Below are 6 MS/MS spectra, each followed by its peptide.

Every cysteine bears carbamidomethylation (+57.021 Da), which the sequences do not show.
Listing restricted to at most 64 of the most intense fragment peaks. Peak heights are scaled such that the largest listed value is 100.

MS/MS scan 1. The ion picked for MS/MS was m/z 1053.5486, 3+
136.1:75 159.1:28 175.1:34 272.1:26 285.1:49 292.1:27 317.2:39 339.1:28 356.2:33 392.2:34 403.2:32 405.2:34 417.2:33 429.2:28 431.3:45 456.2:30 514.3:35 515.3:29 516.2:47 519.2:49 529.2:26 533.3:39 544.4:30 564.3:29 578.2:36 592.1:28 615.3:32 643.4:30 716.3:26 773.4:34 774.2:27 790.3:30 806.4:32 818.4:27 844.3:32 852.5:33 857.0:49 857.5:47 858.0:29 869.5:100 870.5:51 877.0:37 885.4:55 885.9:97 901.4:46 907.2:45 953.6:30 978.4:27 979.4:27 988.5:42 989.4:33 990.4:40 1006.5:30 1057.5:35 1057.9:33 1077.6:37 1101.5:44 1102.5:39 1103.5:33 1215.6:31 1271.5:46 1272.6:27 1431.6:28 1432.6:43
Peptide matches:
* SLTDKPLVVMVDGGSASASEILSGALQDNKR 90%
Peak annotations:
136.1 75 none
159.1 28 none
175.1 34 y1
272.1 26 none
285.1 49 y2-H2O
292.1 27 none
317.2 39 none
339.1 28 none
356.2 33 none
392.2 34 none
403.2 32 none
405.2 34 none
417.2 33 y3 or b4
429.2 28 none
431.3 45 none
456.2 30 none
514.3 35 none
515.3 29 none
516.2 47 none
519.2 49 none
529.2 26 none
533.3 39 none
544.4 30 none
564.3 29 none
578.2 36 none
592.1 28 b11++
615.3 32 none
643.4 30 none
716.3 26 y13++
773.4 34 y6
774.2 27 none
790.3 30 none
806.4 32 none
818.4 27 none
844.3 32 y7
852.5 33 none
857.0 49 none
857.5 47 none
858.0 29 none
869.5 100 none
870.5 51 none
877.0 37 none
885.4 55 none
885.9 97 none
901.4 46 y8
907.2 45 none
953.6 30 b9
978.4 27 none
979.4 27 none
988.5 42 y9
989.4 33 y9 isotope
990.4 40 none
1006.5 30 none
1057.5 35 none
1057.9 33 none
1077.6 37 none
1101.5 44 y10
1102.5 39 none
1103.5 33 none
1215.6 31 none
1271.5 46 none
1272.6 27 none
1431.6 28 none
1432.6 43 none

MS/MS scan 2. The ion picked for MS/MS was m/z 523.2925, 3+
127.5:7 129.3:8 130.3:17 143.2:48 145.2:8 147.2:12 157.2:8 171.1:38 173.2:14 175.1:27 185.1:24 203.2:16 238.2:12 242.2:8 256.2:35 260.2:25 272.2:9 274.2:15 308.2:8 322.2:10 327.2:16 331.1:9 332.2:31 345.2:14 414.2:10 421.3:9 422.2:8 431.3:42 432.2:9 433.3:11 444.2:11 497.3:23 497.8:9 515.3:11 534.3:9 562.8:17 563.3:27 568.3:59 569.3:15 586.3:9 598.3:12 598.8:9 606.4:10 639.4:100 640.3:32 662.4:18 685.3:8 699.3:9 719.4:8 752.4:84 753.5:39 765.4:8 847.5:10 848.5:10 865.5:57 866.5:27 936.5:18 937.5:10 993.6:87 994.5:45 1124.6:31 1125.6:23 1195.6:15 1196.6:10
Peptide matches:
* VATTAMGALIAHVGQK 99%
Peak annotations:
127.5 7 b3-H2O++
129.3 8 none
130.3 17 none
143.2 48 a2
145.2 8 none
147.2 12 y1
157.2 8 none
171.1 38 b2
173.2 14 none
175.1 27 none
185.1 24 none
203.2 16 none
238.2 12 none
242.2 8 none
256.2 35 none
260.2 25 none
272.2 9 b3
274.2 15 none
308.2 8 none
322.2 10 none
327.2 16 none
331.1 9 none
332.2 31 y3
345.2 14 a4
414.2 10 y4-NH3
421.3 9 none
422.2 8 none
431.3 42 y4
432.2 9 y4 isotope
433.3 11 y8++
444.2 11 b5
497.3 23 y10++
497.8 9 none
515.3 11 none
534.3 9 none
562.8 17 y11++
563.3 27 none
568.3 59 y5
569.3 15 none
586.3 9 none
598.3 12 y12++
598.8 9 none
606.4 10 none
639.4 100 y6
640.3 32 y6 isotope
662.4 18 none
685.3 8 b8-H2O
699.3 9 y14++
719.4 8 none
752.4 84 y7
753.5 39 y7 isotope
765.4 8 none
847.5 10 none
848.5 10 none
865.5 57 y8
866.5 27 y8 isotope
936.5 18 y9
937.5 10 y9 isotope
993.6 87 y10
994.5 45 y10 isotope
1124.6 31 y11
1125.6 23 y11 isotope
1195.6 15 y12
1196.6 10 y12 isotope

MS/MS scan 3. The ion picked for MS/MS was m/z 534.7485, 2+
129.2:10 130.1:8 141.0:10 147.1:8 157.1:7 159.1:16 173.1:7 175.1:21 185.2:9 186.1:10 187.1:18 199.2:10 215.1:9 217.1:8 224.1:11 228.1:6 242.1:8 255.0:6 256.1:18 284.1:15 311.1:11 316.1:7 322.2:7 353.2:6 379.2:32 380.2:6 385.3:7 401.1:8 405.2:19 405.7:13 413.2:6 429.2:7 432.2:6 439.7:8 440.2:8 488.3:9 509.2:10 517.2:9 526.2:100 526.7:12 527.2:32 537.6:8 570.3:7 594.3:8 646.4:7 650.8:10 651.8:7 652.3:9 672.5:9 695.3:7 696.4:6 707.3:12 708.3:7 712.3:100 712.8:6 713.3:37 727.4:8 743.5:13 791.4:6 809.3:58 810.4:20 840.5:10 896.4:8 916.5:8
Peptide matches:
* GDSPWFGFR 99%
Peak annotations:
129.2 10 none
130.1 8 none
141.0 10 none
147.1 8 none
157.1 7 y1-H2O
159.1 16 W immonium
173.1 7 b2
175.1 21 y1
185.2 9 none
186.1 10 none
187.1 18 none
199.2 10 none
215.1 9 none
217.1 8 none
224.1 11 none
228.1 6 none
242.1 8 b3-H2O
255.0 6 none
256.1 18 none
284.1 15 none
311.1 11 none
316.1 7 none
322.2 7 y2
353.2 6 none
379.2 32 y3
380.2 6 y3 isotope
385.3 7 none
401.1 8 none
405.2 19 y6++
405.7 13 none
413.2 6 none
429.2 7 none
432.2 6 none
439.7 8 none
440.2 8 none
488.3 9 none
509.2 10 none
517.2 9 none
526.2 100 y4
526.7 12 none
527.2 32 none
537.6 8 none
570.3 7 none
594.3 8 none
646.4 7 none
650.8 10 none
651.8 7 none
652.3 9 none
672.5 9 none
695.3 7 y5-NH3
696.4 6 none
707.3 12 none
708.3 7 none
712.3 100 y5
712.8 6 none
713.3 37 none
727.4 8 none
743.5 13 none
791.4 6 y6-H2O
809.3 58 y6
810.4 20 y6 isotope
840.5 10 none
896.4 8 y7
916.5 8 none

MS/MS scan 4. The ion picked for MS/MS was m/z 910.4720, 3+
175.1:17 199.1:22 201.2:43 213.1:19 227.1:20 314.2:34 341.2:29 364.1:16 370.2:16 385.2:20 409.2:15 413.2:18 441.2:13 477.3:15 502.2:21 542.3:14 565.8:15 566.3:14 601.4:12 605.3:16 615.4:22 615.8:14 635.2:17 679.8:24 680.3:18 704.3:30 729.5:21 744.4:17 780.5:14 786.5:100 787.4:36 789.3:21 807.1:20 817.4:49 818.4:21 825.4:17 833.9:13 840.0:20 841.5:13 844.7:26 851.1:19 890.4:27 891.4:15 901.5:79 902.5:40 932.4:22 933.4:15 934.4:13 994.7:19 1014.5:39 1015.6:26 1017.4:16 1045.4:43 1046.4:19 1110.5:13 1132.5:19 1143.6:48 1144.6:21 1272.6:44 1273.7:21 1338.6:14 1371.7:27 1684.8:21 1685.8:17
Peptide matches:
* DLPDKPEHIPTDVEELDGQVTLLR 99%
Peak annotations:
175.1 17 y1
199.1 22 none
201.2 43 a2 or y3++
213.1 19 none
227.1 20 none
314.2 34 none
341.2 29 none
364.1 16 none
370.2 16 none
385.2 20 none
409.2 15 none
413.2 18 a4
441.2 13 b4
477.3 15 none
502.2 21 y4
542.3 14 none
565.8 15 none
566.3 14 none
601.4 12 y5
605.3 16 none
615.4 22 none
615.8 14 none
635.2 17 none
679.8 24 b12++
680.3 18 none
704.3 30 none
729.5 21 y6 or b13++
744.4 17 y13++
780.5 14 none
786.5 100 y7
787.4 36 y7 isotope
789.3 21 none
807.1 20 none
817.4 49 none
818.4 21 none
825.4 17 none
833.9 13 y15-H2O++
840.0 20 none
841.5 13 none
844.7 26 none
851.1 19 none
890.4 27 y16-H2O++
891.4 15 none
901.5 79 y8
902.5 40 y8 isotope
932.4 22 b8
933.4 15 b8 isotope
934.4 13 none
994.7 19 none
1014.5 39 y9
1015.6 26 y9 isotope
1017.4 16 none
1045.4 43 b9
1046.4 19 b9 isotope
1110.5 13 none
1132.5 19 none
1143.6 48 y10
1144.6 21 y10 isotope
1272.6 44 y11
1273.7 21 y11 isotope
1338.6 14 none
1371.7 27 y12
1684.8 21 y15
1685.8 17 y15 isotope

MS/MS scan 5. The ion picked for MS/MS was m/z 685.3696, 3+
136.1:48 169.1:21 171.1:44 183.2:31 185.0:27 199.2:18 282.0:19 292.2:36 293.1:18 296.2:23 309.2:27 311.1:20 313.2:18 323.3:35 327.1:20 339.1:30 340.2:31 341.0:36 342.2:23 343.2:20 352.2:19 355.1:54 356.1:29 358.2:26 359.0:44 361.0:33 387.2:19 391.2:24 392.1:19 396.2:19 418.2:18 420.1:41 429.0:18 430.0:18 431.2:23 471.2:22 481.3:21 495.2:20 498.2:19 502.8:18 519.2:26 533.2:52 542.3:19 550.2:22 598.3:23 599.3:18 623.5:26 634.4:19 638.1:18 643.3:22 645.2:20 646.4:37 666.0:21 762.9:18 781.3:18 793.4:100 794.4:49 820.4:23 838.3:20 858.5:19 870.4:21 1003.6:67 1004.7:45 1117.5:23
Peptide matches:
* GVYQTFAAVNPIFILSGEK 90%
Peak annotations:
136.1 48 Y immonium
169.1 21 none
171.1 44 none
183.2 31 none
185.0 27 none
199.2 18 none
282.0 19 none
292.2 36 a3
293.1 18 none
296.2 23 none
309.2 27 none
311.1 20 none
313.2 18 none
323.3 35 none
327.1 20 none
339.1 30 none
340.2 31 none
341.0 36 none
342.2 23 none
343.2 20 none
352.2 19 none
355.1 54 none
356.1 29 none
358.2 26 none
359.0 44 none
361.0 33 none
387.2 19 none
391.2 24 none
392.1 19 none
396.2 19 none
418.2 18 none
420.1 41 y4
429.0 18 none
430.0 18 none
431.2 23 b4-NH3
471.2 22 none
481.3 21 none
495.2 20 none
498.2 19 none
502.8 18 none
519.2 26 none
533.2 52 y5
542.3 19 none
550.2 22 none
598.3 23 none
599.3 18 none
623.5 26 none
634.4 19 none
638.1 18 none
643.3 22 none
645.2 20 none
646.4 37 y6
666.0 21 none
762.9 18 none
781.3 18 none
793.4 100 y7
794.4 49 y7 isotope
820.4 23 b8-H2O
838.3 20 b8
858.5 19 none
870.4 21 none
1003.6 67 y9
1004.7 45 y9 isotope
1117.5 23 y10

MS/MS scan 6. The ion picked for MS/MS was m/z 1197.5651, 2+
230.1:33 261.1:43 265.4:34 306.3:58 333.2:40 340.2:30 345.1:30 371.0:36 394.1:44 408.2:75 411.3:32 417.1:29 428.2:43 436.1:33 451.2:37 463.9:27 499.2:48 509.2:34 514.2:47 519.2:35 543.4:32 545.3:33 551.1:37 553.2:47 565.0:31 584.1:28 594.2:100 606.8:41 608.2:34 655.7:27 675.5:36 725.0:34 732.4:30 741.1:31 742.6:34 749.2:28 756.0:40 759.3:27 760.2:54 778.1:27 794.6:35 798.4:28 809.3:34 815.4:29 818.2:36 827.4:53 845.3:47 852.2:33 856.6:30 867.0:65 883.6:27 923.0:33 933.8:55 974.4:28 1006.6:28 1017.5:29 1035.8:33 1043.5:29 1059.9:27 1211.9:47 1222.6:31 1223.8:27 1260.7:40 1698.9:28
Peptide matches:
* M(ox)LFTYGDTPEGMVESALEFIK 90%
Peak annotations:
230.1 33 none
261.1 43 b2
265.4 34 none
306.3 58 none
333.2 40 none
340.2 30 none
345.1 30 none
371.0 36 none
394.1 44 none
408.2 75 b3
411.3 32 none
417.1 29 none
428.2 43 none
436.1 33 none
451.2 37 none
463.9 27 none
499.2 48 none
509.2 34 b4
514.2 47 none
519.2 35 none
543.4 32 none
545.3 33 none
551.1 37 none
553.2 47 none
565.0 31 none
584.1 28 y10++
594.2 100 none
606.8 41 none
608.2 34 none
655.7 27 none
675.5 36 none
725.0 34 none
732.4 30 none
741.1 31 none
742.6 34 none
749.2 28 none
756.0 40 none
759.3 27 none
760.2 54 none
778.1 27 none
794.6 35 none
798.4 28 none
809.3 34 none
815.4 29 none
818.2 36 none
827.4 53 none
845.3 47 none
852.2 33 none
856.6 30 none
867.0 65 none
883.6 27 none
923.0 33 none
933.8 55 none
974.4 28 none
1006.6 28 none
1017.5 29 y9-H2O
1035.8 33 none
1043.5 29 none
1059.9 27 none
1211.9 47 none
1222.6 31 none
1223.8 27 none
1260.7 40 none
1698.9 28 none

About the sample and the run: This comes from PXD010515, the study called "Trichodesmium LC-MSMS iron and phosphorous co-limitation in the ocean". Source organism: Trichodesmium erythraeum IMS101. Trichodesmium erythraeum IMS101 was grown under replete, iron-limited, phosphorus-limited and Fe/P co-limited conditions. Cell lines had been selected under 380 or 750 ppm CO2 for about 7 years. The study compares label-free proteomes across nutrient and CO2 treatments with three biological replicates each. Experimental condition: strain: IMS101. The proteins underwent trypsin digestion. Instrument = Orbitrap Fusion. Fragments were measured at unit resolution, so match them within 0.5 m/z.